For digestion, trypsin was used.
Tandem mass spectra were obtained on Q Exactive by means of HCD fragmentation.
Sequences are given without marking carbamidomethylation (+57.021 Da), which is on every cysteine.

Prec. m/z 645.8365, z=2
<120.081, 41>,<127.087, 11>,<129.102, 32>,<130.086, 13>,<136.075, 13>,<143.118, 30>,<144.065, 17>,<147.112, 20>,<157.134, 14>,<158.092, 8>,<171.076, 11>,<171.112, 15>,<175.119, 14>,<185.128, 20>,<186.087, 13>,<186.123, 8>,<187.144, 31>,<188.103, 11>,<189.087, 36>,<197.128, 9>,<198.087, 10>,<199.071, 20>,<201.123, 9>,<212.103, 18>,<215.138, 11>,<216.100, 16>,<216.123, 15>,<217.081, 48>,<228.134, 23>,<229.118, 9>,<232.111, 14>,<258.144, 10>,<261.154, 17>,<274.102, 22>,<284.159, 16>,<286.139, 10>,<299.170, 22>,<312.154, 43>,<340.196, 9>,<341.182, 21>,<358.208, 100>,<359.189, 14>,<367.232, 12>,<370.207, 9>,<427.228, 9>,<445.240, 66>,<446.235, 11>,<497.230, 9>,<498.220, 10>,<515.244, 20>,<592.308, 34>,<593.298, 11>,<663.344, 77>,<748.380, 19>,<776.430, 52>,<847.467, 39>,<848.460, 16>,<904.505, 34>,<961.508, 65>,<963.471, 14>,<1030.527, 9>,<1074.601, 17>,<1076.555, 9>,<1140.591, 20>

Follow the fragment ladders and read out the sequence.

Precursor m/z 645.8365, charge 2+, neutral mass 1289.658 Da.

The y ions, taken from the C-terminus, build up from water plus a proton (19.018):
y1 147.112: +128.094 = K
y2 261.154: +114.042 = N
y3 358.208: +97.054 = P
y4 445.240: +87.032 = S
y5 592.308: +147.068 = F
y6 663.344: +71.036 = A
y7 776.430: +113.086 = L/I
y8 847.467: +71.037 = A
y9 961.508: +114.041 = N
y10 1074.601: +113.093 = L/I
Beyond the last y ion, up to the whole peptide (MH+): 216.06 = a gap consistent with D + T, or E + S

Reading the b ions from the N-terminus, with a proton (1.007) as the start:
b2 217.081: +216.074 = a gap consistent with D + T, or E + S
b? 515.244: +298.163 = a stretch that the mass alone does not identify
b? 1030.527: +515.283 = a stretch that the mass alone does not identify
MH+ - H2O - last b ion: 242.13 = a gap consistent with E + L/I, or K + N

Sequence with mass gaps: (216.074 Da)LNALAFSPNK. Mass does not tell L from I, so L stands for either.

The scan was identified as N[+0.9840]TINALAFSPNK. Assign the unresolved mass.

N[+0.9840]T accounts for the 216.074 gap (calc. 216.075).
Peptide mass: 1289.662 Da (calculated).

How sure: firm, 98%
Interpreted peaks: 147.112 is y1+, 261.154 is y2+, 358.208 is y3+, 445.240 is y4+, 592.308 is y5+, 663.344 is y6+, 776.430 is y7+, 847.467 is y8+, 961.508 is y9+, 1074.601 is y10+, 217.081 is b2+, 515.244 is b5+, 1030.527 is b10+, 129.102 is y1-H2O+, 130.086 is y1-NH3+, 340.196 is y3-H2O+, 341.182 is y3-NH3+, 427.228 is y4-H2O+, 199.071 is b2-H2O+, 312.154 is b3-H2O+, 497.230 is b5-H2O+, 498.220 is b5-NH3+, 189.087 is a2+, 157.134 is int(AL-CO), 158.092 is int(NA-CO), 185.128 is int(AL), 186.087 is int(NA), 187.144 is int(TI-CO), 197.128 is int(TI-H2O), 212.103 is int(PN), 215.138 is int(TI), 228.134 is int(IN), 299.170 is int(INA), 370.207 is int(NALA), 120.081 is imm F